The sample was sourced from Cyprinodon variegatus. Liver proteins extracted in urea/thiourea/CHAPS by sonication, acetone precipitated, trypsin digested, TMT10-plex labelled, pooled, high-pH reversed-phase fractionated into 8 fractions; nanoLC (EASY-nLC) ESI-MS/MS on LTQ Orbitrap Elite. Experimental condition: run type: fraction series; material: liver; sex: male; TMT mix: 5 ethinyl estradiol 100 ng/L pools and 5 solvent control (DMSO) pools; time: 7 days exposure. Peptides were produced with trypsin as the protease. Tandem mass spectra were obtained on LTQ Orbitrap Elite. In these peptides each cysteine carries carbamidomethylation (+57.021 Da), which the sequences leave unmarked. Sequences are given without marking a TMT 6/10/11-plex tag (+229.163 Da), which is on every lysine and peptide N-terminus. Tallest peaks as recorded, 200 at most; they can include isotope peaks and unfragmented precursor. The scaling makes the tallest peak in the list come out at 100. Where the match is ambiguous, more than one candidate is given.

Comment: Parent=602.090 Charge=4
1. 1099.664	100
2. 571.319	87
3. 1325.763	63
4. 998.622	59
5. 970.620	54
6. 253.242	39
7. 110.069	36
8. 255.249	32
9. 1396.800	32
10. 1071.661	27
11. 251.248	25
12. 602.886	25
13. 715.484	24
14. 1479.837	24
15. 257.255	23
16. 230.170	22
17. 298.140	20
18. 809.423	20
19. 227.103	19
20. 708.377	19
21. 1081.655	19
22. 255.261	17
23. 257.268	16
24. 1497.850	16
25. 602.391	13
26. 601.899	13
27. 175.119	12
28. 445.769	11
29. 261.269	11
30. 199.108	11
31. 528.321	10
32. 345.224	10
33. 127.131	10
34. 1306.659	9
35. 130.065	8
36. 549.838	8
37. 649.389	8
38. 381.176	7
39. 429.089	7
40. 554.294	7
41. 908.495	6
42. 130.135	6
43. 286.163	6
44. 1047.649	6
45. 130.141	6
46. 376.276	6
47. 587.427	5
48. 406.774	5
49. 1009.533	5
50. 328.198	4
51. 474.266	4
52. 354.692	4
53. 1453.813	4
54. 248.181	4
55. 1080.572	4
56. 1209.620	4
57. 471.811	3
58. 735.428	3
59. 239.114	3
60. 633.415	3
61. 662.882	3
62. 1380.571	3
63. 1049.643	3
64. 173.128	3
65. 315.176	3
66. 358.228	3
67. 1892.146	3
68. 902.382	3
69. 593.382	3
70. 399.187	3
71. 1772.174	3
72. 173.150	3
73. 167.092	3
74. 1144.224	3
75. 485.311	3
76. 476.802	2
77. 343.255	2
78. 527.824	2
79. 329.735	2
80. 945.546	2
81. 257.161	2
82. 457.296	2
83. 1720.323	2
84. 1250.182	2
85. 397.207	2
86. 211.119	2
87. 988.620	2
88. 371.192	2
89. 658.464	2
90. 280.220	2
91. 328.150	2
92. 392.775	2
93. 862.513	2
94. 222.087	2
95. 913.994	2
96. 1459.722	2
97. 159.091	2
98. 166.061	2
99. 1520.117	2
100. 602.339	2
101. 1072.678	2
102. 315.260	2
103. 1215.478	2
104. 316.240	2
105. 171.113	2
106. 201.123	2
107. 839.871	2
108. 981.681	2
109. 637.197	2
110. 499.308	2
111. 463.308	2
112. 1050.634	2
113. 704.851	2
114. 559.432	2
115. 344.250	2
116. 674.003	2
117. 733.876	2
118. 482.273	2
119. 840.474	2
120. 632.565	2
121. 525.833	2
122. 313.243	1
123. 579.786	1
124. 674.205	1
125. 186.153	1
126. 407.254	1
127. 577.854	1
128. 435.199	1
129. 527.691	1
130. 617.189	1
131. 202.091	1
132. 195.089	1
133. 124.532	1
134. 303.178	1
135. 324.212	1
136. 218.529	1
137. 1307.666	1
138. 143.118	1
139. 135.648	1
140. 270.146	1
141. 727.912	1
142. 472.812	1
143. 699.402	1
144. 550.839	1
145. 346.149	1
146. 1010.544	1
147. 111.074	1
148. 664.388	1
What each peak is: 175.119 (y1); 345.224 (y3); 474.266 (y4); 571.319 (y5); 286.163 (y5²⁺); 708.377 (y6); 354.692 (y6²⁺); 809.423 (y7); 908.495 (y8); 1009.533 (y9); 1080.572 (y10); 1209.620 (y11); 1306.659 (y12); 587.427 (b1); 658.464 (b2); 329.735 (b2²⁺); 715.484 (b3); 406.774 (b4²⁺); 998.622 (b5); 1099.664 (b6); 1325.763 (b8); 1396.800 (b9); 1497.850 (b10); 257.161 (y2-NH3); 328.198 (y3-NH3); 554.294 (y5-NH3); 1081.655 (b6-H2O); 1479.837 (b10-H2O); 840.474 (b12-H2O²⁺); 559.432 (a1); 970.620 (a5); 143.118 (AV-CO internal); 171.113 (AV internal); 173.128 (TV-CO internal); 199.108 (TP internal); 201.123 (TV internal); 211.119 (TH-CO internal); 227.103 (PE internal); 239.114 (TH internal); 298.140 (PEA internal); 328.150 (TPE internal); 397.207 (PEAV internal); 399.187 (TPEA internal); 435.199 (HPEA internal); 110.069 (immonium H); 159.091 (immonium W); 230.170 (cleaved tag); 127.131 (reporter); 130.135 (reporter); 130.141 (reporter); 111.074 (immonium H+i); 1010.544 (y9+i); 1307.666 (y12+i)
Rank 1: KAGPWTPEATVTHPEAVR
Match confidence: 0.99
Modifications: only the fixed ones | Calculated mass: 2404.3269 Da | Matched intensity: 62% | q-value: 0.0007 | Order not fixed by the main ion series: A16-V17